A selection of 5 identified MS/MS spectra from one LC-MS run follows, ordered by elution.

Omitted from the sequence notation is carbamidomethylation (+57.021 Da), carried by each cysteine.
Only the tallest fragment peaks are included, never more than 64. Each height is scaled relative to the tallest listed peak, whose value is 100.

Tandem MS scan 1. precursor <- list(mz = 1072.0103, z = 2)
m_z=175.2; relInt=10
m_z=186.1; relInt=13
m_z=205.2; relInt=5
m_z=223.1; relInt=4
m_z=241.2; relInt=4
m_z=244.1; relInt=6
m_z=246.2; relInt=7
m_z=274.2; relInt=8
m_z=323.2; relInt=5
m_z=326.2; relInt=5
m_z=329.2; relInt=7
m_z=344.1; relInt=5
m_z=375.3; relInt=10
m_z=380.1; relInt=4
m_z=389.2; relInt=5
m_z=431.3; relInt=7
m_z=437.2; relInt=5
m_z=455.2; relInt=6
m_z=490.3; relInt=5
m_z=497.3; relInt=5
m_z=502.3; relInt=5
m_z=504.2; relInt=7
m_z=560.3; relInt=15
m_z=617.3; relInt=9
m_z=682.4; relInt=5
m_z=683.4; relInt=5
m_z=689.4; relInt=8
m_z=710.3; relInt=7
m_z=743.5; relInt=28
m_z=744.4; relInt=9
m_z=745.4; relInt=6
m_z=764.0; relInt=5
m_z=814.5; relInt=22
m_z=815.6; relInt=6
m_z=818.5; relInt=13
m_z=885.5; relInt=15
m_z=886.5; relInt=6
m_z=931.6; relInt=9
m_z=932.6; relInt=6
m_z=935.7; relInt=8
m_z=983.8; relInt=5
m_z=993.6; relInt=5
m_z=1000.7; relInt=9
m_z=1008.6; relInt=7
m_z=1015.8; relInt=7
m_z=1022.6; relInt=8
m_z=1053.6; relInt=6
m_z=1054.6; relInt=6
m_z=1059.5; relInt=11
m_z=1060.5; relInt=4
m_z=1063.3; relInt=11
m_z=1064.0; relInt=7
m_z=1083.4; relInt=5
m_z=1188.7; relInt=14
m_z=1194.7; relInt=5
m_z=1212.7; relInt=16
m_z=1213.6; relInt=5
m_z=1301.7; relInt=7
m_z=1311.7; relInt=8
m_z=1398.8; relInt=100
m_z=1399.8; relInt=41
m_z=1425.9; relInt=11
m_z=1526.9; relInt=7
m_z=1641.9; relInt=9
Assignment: LCGGNDKPLEQIEEEQQR [very strong, 99%]
Backbone bonds with an ion: 14 of 17; Taxon: Trypanosoma brucei; Residues whose order the peaks leave open: G3-N5
Peak assignments:
m_z=175.2; relInt=10; ann=y1
m_z=186.1; relInt=13; ann=?
m_z=205.2; relInt=5; ann=?
m_z=223.1; relInt=4; ann=?
m_z=241.2; relInt=4; ann=?
m_z=244.1; relInt=6; ann=?
m_z=246.2; relInt=7; ann=a2
m_z=274.2; relInt=8; ann=b2
m_z=323.2; relInt=5; ann=?
m_z=326.2; relInt=5; ann=?
m_z=329.2; relInt=7; ann=?
m_z=344.1; relInt=5; ann=?
m_z=375.3; relInt=10; ann=?
m_z=380.1; relInt=4; ann=?
m_z=389.2; relInt=5; ann=?
m_z=431.3; relInt=7; ann=y3
m_z=437.2; relInt=5; ann=?
m_z=455.2; relInt=6; ann=?
m_z=490.3; relInt=5; ann=?
m_z=497.3; relInt=5; ann=?
m_z=502.3; relInt=5; ann=b5
m_z=504.2; relInt=7; ann=?
m_z=560.3; relInt=15; ann=y4
m_z=617.3; relInt=9; ann=b6
m_z=682.4; relInt=5; ann=?
m_z=683.4; relInt=5; ann=?
m_z=689.4; relInt=8; ann=y5
m_z=710.3; relInt=7; ann=?
m_z=743.5; relInt=28; ann=?
m_z=744.4; relInt=9; ann=?
m_z=745.4; relInt=6; ann=?
m_z=764.0; relInt=5; ann=y12²⁺
m_z=814.5; relInt=22; ann=a8
m_z=815.6; relInt=6; ann=?
m_z=818.5; relInt=13; ann=y6
m_z=885.5; relInt=15; ann=?
m_z=886.5; relInt=6; ann=?
m_z=931.6; relInt=9; ann=y7
m_z=932.6; relInt=6; ann=y7 13C
m_z=935.7; relInt=8; ann=y16²⁺
m_z=983.8; relInt=5; ann=?
m_z=993.6; relInt=5; ann=?
m_z=1000.7; relInt=9; ann=?
m_z=1008.6; relInt=7; ann=?
m_z=1015.8; relInt=7; ann=y17²⁺
m_z=1022.6; relInt=8; ann=?
m_z=1053.6; relInt=6; ann=?
m_z=1054.6; relInt=6; ann=?
m_z=1059.5; relInt=11; ann=y8
m_z=1060.5; relInt=4; ann=y8 13C
m_z=1063.3; relInt=11; ann=prec-H2O²⁺
m_z=1064.0; relInt=7; ann=?
m_z=1083.4; relInt=5; ann=?
m_z=1188.7; relInt=14; ann=y9
m_z=1194.7; relInt=5; ann=b11-H2O
m_z=1212.7; relInt=16; ann=b11
m_z=1213.6; relInt=5; ann=b11 13C
m_z=1301.7; relInt=7; ann=y10
m_z=1311.7; relInt=8; ann=?
m_z=1398.8; relInt=100; ann=y11
m_z=1399.8; relInt=41; ann=y11 13C
m_z=1425.9; relInt=11; ann=?
m_z=1526.9; relInt=7; ann=y12
m_z=1641.9; relInt=9; ann=y13

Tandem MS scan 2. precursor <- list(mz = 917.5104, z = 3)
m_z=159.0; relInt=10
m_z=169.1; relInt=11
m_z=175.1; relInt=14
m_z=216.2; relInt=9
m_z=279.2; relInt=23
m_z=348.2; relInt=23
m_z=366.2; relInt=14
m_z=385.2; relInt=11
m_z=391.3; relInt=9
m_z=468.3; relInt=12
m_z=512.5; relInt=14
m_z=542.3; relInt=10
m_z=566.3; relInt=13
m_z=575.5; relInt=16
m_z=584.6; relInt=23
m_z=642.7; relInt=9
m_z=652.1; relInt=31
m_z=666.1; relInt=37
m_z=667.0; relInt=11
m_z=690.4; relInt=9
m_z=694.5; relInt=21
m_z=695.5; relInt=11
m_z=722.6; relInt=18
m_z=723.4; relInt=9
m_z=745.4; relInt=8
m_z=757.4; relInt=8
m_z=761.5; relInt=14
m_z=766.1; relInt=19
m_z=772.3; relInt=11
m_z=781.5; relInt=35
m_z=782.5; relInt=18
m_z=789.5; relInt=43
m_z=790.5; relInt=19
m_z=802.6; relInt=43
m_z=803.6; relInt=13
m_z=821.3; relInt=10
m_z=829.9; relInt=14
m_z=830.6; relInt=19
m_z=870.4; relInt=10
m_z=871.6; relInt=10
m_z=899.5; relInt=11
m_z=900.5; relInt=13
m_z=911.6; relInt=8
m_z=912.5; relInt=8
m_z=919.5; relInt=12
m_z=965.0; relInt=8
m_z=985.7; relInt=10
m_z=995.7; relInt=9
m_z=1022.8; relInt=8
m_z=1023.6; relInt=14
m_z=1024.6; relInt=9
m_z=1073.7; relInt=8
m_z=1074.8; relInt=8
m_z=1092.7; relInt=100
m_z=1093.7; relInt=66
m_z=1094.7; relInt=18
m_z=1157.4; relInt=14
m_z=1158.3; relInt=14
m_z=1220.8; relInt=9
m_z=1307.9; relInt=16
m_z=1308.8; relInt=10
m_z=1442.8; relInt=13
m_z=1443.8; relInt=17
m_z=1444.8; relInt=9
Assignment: RPYATTVPHSGYLSKPTLPPVEALR [very strong, 99%]
Backbone bonds with an ion: 11 of 24; Taxon: Trypanosoma brucei; Residues whose order the peaks leave open: R1-T6, P8-H9, S10-G11, T17-L18, P19-L24
Peak assignments:
m_z=159.0; relInt=10; ann=?
m_z=169.1; relInt=11; ann=?
m_z=175.1; relInt=14; ann=y1
m_z=216.2; relInt=9; ann=?
m_z=279.2; relInt=23; ann=?
m_z=348.2; relInt=23; ann=?
m_z=366.2; relInt=14; ann=?
m_z=385.2; relInt=11; ann=?
m_z=391.3; relInt=9; ann=y7²⁺
m_z=468.3; relInt=12; ann=?
m_z=512.5; relInt=14; ann=b9²⁺
m_z=542.3; relInt=10; ann=?
m_z=566.3; relInt=13; ann=?
m_z=575.5; relInt=16; ann=?
m_z=584.6; relInt=23; ann=b11²⁺
m_z=642.7; relInt=9; ann=?
m_z=652.1; relInt=31; ann=?
m_z=666.1; relInt=37; ann=b12²⁺
m_z=667.0; relInt=11; ann=?
m_z=690.4; relInt=9; ann=b6
m_z=694.5; relInt=21; ann=?
m_z=695.5; relInt=11; ann=?
m_z=722.6; relInt=18; ann=b13²⁺
m_z=723.4; relInt=9; ann=?
m_z=745.4; relInt=8; ann=?
m_z=757.4; relInt=8; ann=?
m_z=761.5; relInt=14; ann=a7
m_z=766.1; relInt=19; ann=b14²⁺
m_z=772.3; relInt=11; ann=?
m_z=781.5; relInt=35; ann=y7
m_z=782.5; relInt=18; ann=y7 13C
m_z=789.5; relInt=43; ann=b7
m_z=790.5; relInt=19; ann=b7 13C
m_z=802.6; relInt=43; ann=?
m_z=803.6; relInt=13; ann=?
m_z=821.3; relInt=10; ann=y15²⁺ or b15-H2O²⁺
m_z=829.9; relInt=14; ann=b15²⁺
m_z=830.6; relInt=19; ann=?
m_z=870.4; relInt=10; ann=?
m_z=871.6; relInt=10; ann=?
m_z=899.5; relInt=11; ann=?
m_z=900.5; relInt=13; ann=?
m_z=911.6; relInt=8; ann=prec-H2O³⁺
m_z=912.5; relInt=8; ann=?
m_z=919.5; relInt=12; ann=?
m_z=965.0; relInt=8; ann=?
m_z=985.7; relInt=10; ann=b18²⁺
m_z=995.7; relInt=9; ann=y9
m_z=1022.8; relInt=8; ann=?
m_z=1023.6; relInt=14; ann=b9
m_z=1024.6; relInt=9; ann=b9 13C
m_z=1073.7; relInt=8; ann=?
m_z=1074.8; relInt=8; ann=?
m_z=1092.7; relInt=100; ann=y10
m_z=1093.7; relInt=66; ann=y10 13C
m_z=1094.7; relInt=18; ann=?
m_z=1157.4; relInt=14; ann=?
m_z=1158.3; relInt=14; ann=?
m_z=1220.8; relInt=9; ann=y11
m_z=1307.9; relInt=16; ann=y12
m_z=1308.8; relInt=10; ann=y12 13C
m_z=1442.8; relInt=13; ann=?
m_z=1443.8; relInt=17; ann=b13
m_z=1444.8; relInt=9; ann=b13 13C

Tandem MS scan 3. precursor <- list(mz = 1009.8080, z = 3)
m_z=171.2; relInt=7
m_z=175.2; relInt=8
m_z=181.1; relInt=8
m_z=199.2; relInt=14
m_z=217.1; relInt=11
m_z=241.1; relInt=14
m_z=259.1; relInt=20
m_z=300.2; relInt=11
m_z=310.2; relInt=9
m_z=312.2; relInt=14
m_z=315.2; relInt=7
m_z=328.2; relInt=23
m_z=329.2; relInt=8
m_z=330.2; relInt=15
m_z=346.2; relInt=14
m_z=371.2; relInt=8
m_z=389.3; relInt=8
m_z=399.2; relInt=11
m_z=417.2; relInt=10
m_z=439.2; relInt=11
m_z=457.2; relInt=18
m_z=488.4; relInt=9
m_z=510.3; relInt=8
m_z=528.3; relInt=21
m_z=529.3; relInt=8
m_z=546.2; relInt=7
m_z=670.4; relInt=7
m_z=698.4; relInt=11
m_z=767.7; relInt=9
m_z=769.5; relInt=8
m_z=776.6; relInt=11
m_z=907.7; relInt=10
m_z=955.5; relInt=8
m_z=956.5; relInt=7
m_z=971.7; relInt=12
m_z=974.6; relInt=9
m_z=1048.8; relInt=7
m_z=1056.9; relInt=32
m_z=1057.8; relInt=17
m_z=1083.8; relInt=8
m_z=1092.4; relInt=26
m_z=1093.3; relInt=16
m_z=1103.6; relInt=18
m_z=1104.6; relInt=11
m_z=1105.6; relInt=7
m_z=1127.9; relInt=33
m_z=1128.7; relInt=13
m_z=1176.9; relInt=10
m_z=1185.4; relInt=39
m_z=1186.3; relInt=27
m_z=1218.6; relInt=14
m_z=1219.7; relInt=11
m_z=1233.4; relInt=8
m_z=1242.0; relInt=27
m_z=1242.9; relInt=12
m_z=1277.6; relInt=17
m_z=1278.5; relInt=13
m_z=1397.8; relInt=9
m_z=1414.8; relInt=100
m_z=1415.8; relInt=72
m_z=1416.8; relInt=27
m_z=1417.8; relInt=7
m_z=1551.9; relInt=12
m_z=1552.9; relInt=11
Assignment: ESEEALDAAGIEFNHPVDENNEEVLTR [very strong, 99%]
Backbone bonds with an ion: 17 of 26; Taxon: Trypanosoma brucei; Residues whose order the peaks leave open: E1-S2, G10-I11, E12-N14, P16-V17, N20-E23, L25-T26
Peak assignments:
m_z=171.2; relInt=7; ann=?
m_z=175.2; relInt=8; ann=y1
m_z=181.1; relInt=8; ann=?
m_z=199.2; relInt=14; ann=b2-H2O
m_z=217.1; relInt=11; ann=b2
m_z=241.1; relInt=14; ann=?
m_z=259.1; relInt=20; ann=y2-NH3
m_z=300.2; relInt=11; ann=?
m_z=310.2; relInt=9; ann=?
m_z=312.2; relInt=14; ann=?
m_z=315.2; relInt=7; ann=?
m_z=328.2; relInt=23; ann=b3-H2O
m_z=329.2; relInt=8; ann=?
m_z=330.2; relInt=15; ann=?
m_z=346.2; relInt=14; ann=b3
m_z=371.2; relInt=8; ann=y3-H2O
m_z=389.3; relInt=8; ann=y3
m_z=399.2; relInt=11; ann=?
m_z=417.2; relInt=10; ann=?
m_z=439.2; relInt=11; ann=?
m_z=457.2; relInt=18; ann=b4-H2O
m_z=488.4; relInt=9; ann=y4
m_z=510.3; relInt=8; ann=?
m_z=528.3; relInt=21; ann=b5-H2O
m_z=529.3; relInt=8; ann=b5-H2O 13C
m_z=546.2; relInt=7; ann=b5
m_z=670.4; relInt=7; ann=?
m_z=698.4; relInt=11; ann=?
m_z=767.7; relInt=9; ann=y13-H2O²⁺
m_z=769.5; relInt=8; ann=?
m_z=776.6; relInt=11; ann=y13²⁺
m_z=907.7; relInt=10; ann=?
m_z=955.5; relInt=8; ann=b10-H2O
m_z=956.5; relInt=7; ann=?
m_z=971.7; relInt=12; ann=y16²⁺
m_z=974.6; relInt=9; ann=y8
m_z=1048.8; relInt=7; ann=?
m_z=1056.9; relInt=32; ann=y18²⁺
m_z=1057.8; relInt=17; ann=?
m_z=1083.8; relInt=8; ann=?
m_z=1092.4; relInt=26; ann=y19²⁺
m_z=1093.3; relInt=16; ann=?
m_z=1103.6; relInt=18; ann=y9
m_z=1104.6; relInt=11; ann=y9 13C
m_z=1105.6; relInt=7; ann=?
m_z=1127.9; relInt=33; ann=y20²⁺
m_z=1128.7; relInt=13; ann=?
m_z=1176.9; relInt=10; ann=?
m_z=1185.4; relInt=39; ann=y21²⁺
m_z=1186.3; relInt=27; ann=?
m_z=1218.6; relInt=14; ann=y10
m_z=1219.7; relInt=11; ann=y10 13C
m_z=1233.4; relInt=8; ann=?
m_z=1242.0; relInt=27; ann=y22²⁺
m_z=1242.9; relInt=12; ann=?
m_z=1277.6; relInt=17; ann=y23²⁺
m_z=1278.5; relInt=13; ann=?
m_z=1397.8; relInt=9; ann=?
m_z=1414.8; relInt=100; ann=y12
m_z=1415.8; relInt=72; ann=y12 13C
m_z=1416.8; relInt=27; ann=?
m_z=1417.8; relInt=7; ann=?
m_z=1551.9; relInt=12; ann=y13
m_z=1552.9; relInt=11; ann=y13 13C

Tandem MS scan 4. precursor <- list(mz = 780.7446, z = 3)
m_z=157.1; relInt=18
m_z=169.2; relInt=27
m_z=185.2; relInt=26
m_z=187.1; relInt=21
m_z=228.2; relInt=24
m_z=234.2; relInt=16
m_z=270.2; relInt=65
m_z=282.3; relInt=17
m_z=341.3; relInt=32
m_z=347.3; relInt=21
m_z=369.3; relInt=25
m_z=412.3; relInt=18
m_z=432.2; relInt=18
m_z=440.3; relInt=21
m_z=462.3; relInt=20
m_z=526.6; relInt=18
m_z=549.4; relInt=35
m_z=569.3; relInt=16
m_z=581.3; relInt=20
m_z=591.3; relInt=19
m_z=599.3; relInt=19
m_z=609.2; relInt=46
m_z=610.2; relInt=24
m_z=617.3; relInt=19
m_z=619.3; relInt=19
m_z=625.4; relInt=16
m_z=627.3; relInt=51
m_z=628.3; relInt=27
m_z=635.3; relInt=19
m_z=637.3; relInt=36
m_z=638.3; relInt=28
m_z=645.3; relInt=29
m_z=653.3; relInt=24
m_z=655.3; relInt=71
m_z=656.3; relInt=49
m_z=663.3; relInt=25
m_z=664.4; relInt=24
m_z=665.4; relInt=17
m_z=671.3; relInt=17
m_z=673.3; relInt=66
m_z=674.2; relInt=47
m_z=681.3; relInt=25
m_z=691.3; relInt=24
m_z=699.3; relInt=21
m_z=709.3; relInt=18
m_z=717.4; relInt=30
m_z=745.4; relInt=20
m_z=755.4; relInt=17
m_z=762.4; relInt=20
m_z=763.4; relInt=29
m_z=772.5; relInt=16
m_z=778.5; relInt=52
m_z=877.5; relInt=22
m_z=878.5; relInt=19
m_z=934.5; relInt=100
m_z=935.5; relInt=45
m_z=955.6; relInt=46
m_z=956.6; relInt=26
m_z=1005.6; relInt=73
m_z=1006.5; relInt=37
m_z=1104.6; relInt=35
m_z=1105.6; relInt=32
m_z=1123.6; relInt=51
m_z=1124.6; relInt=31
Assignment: GVLVAGQSGDAPAIVAGVNDSDLSK [very strong, 99%]
Backbone bonds with an ion: 17 of 24; Taxon: Trypanosoma brucei; Residues whose order the peaks leave open: G1-V2, G6-Q7, S8-A11, P12-A13, S24-K25
Peak assignments:
m_z=157.1; relInt=18; ann=b2
m_z=169.2; relInt=27; ann=?
m_z=185.2; relInt=26; ann=?
m_z=187.1; relInt=21; ann=?
m_z=228.2; relInt=24; ann=?
m_z=234.2; relInt=16; ann=y2
m_z=270.2; relInt=65; ann=b3
m_z=282.3; relInt=17; ann=?
m_z=341.3; relInt=32; ann=?
m_z=347.3; relInt=21; ann=y3
m_z=369.3; relInt=25; ann=b4
m_z=412.3; relInt=18; ann=a5
m_z=432.2; relInt=18; ann=?
m_z=440.3; relInt=21; ann=b5
m_z=462.3; relInt=20; ann=y4
m_z=526.6; relInt=18; ann=?
m_z=549.4; relInt=35; ann=y5
m_z=569.3; relInt=16; ann=?
m_z=581.3; relInt=20; ann=?
m_z=591.3; relInt=19; ann=?
m_z=599.3; relInt=19; ann=?
m_z=609.2; relInt=46; ann=y12²⁺
m_z=610.2; relInt=24; ann=?
m_z=617.3; relInt=19; ann=?
m_z=619.3; relInt=19; ann=?
m_z=625.4; relInt=16; ann=b7
m_z=627.3; relInt=51; ann=?
m_z=628.3; relInt=27; ann=?
m_z=635.3; relInt=19; ann=?
m_z=637.3; relInt=36; ann=?
m_z=638.3; relInt=28; ann=?
m_z=645.3; relInt=29; ann=?
m_z=653.3; relInt=24; ann=?
m_z=655.3; relInt=71; ann=?
m_z=656.3; relInt=49; ann=?
m_z=663.3; relInt=25; ann=?
m_z=664.4; relInt=24; ann=y6
m_z=665.4; relInt=17; ann=?
m_z=671.3; relInt=17; ann=?
m_z=673.3; relInt=66; ann=?
m_z=674.2; relInt=47; ann=?
m_z=681.3; relInt=25; ann=?
m_z=691.3; relInt=24; ann=?
m_z=699.3; relInt=21; ann=?
m_z=709.3; relInt=18; ann=?
m_z=717.4; relInt=30; ann=?
m_z=745.4; relInt=20; ann=?
m_z=755.4; relInt=17; ann=?
m_z=762.4; relInt=20; ann=?
m_z=763.4; relInt=29; ann=?
m_z=772.5; relInt=16; ann=?
m_z=778.5; relInt=52; ann=y7
m_z=877.5; relInt=22; ann=y8
m_z=878.5; relInt=19; ann=?
m_z=934.5; relInt=100; ann=y9
m_z=935.5; relInt=45; ann=y9 13C
m_z=955.6; relInt=46; ann=b11
m_z=956.6; relInt=26; ann=b11 13C
m_z=1005.6; relInt=73; ann=y10
m_z=1006.5; relInt=37; ann=y10 13C
m_z=1104.6; relInt=35; ann=y11
m_z=1105.6; relInt=32; ann=?
m_z=1123.6; relInt=51; ann=b13
m_z=1124.6; relInt=31; ann=b13 13C

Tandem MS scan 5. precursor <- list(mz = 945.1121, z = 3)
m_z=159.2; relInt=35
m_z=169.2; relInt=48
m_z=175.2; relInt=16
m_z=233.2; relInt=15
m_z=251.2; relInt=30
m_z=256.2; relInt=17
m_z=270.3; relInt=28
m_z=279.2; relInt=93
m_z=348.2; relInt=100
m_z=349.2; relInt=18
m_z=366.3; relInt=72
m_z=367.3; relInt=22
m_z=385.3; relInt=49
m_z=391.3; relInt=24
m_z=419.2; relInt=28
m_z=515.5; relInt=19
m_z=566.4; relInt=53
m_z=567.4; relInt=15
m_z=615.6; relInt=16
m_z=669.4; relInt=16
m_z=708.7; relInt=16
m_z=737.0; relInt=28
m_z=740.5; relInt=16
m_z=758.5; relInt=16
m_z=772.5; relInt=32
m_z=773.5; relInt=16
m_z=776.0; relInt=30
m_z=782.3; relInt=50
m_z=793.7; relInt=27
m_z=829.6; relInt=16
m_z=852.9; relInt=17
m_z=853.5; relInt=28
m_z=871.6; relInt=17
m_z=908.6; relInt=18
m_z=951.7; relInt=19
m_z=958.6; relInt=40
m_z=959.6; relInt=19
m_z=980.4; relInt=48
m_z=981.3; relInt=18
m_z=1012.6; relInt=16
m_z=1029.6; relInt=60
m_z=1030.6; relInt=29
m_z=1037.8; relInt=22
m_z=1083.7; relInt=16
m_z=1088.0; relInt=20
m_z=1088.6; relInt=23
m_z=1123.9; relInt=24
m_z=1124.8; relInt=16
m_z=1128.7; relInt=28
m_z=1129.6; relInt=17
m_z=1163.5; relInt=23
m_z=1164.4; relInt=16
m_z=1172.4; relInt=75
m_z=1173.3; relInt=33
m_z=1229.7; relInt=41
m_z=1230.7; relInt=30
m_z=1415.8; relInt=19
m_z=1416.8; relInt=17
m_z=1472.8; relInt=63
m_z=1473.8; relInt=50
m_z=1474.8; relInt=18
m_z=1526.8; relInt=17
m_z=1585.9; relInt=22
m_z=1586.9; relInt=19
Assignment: GNKTGGTGVGNSGGASGNETGSGGVGGGNANKR [strong, 90%]
Backbone bonds with an ion: 6 of 32; Taxon: Trypanosoma brucei; Residues whose order the peaks leave open: G1-G6, G8-V9, N11-G27, G28-K32
Peak assignments:
m_z=159.2; relInt=35; ann=?
m_z=169.2; relInt=48; ann=?
m_z=175.2; relInt=16; ann=y1
m_z=233.2; relInt=15; ann=?
m_z=251.2; relInt=30; ann=?
m_z=256.2; relInt=17; ann=?
m_z=270.3; relInt=28; ann=?
m_z=279.2; relInt=93; ann=?
m_z=348.2; relInt=100; ann=?
m_z=349.2; relInt=18; ann=?
m_z=366.3; relInt=72; ann=?
m_z=367.3; relInt=22; ann=?
m_z=385.3; relInt=49; ann=?
m_z=391.3; relInt=24; ann=?
m_z=419.2; relInt=28; ann=?
m_z=515.5; relInt=19; ann=b6
m_z=566.4; relInt=53; ann=?
m_z=567.4; relInt=15; ann=?
m_z=615.6; relInt=16; ann=?
m_z=669.4; relInt=16; ann=y23³⁺
m_z=708.7; relInt=16; ann=?
m_z=737.0; relInt=28; ann=?
m_z=740.5; relInt=16; ann=y26³⁺
m_z=758.5; relInt=16; ann=?
m_z=772.5; relInt=32; ann=b9
m_z=773.5; relInt=16; ann=?
m_z=776.0; relInt=30; ann=?
m_z=782.3; relInt=50; ann=?
m_z=793.7; relInt=27; ann=?
m_z=829.6; relInt=16; ann=b10
m_z=852.9; relInt=17; ann=?
m_z=853.5; relInt=28; ann=?
m_z=871.6; relInt=17; ann=?
m_z=908.6; relInt=18; ann=?
m_z=951.7; relInt=19; ann=?
m_z=958.6; relInt=40; ann=?
m_z=959.6; relInt=19; ann=?
m_z=980.4; relInt=48; ann=?
m_z=981.3; relInt=18; ann=?
m_z=1012.6; relInt=16; ann=b12-H2O
m_z=1029.6; relInt=60; ann=?
m_z=1030.6; relInt=29; ann=?
m_z=1037.8; relInt=22; ann=?
m_z=1083.7; relInt=16; ann=?
m_z=1088.0; relInt=20; ann=b27²⁺
m_z=1088.6; relInt=23; ann=?
m_z=1123.9; relInt=24; ann=?
m_z=1124.8; relInt=16; ann=?
m_z=1128.7; relInt=28; ann=?
m_z=1129.6; relInt=17; ann=?
m_z=1163.5; relInt=23; ann=?
m_z=1164.4; relInt=16; ann=?
m_z=1172.4; relInt=75; ann=?
m_z=1173.3; relInt=33; ann=?
m_z=1229.7; relInt=41; ann=?
m_z=1230.7; relInt=30; ann=?
m_z=1415.8; relInt=19; ann=?
m_z=1416.8; relInt=17; ann=?
m_z=1472.8; relInt=63; ann=?
m_z=1473.8; relInt=50; ann=?
m_z=1474.8; relInt=18; ann=?
m_z=1526.8; relInt=17; ann=?
m_z=1585.9; relInt=22; ann=?
m_z=1586.9; relInt=19; ann=?

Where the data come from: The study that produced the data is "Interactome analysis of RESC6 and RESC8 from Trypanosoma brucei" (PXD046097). Derived from Trypanosoma brucei. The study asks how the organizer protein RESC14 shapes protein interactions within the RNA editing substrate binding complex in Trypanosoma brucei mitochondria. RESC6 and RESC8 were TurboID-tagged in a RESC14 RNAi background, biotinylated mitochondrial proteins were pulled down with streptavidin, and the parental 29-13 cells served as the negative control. The sample: strain: procyclic form 29-13; material: mitochondrial extract; extract: streptavidin pulldown of biotinylated proteins; genotype: parental (no TurboID). Digestion was done with trypsin. Fragmentation: HCD; instrument: Orbitrap Fusion Lumos. Fragment masses are of low resolution, good to about 0.5 m/z.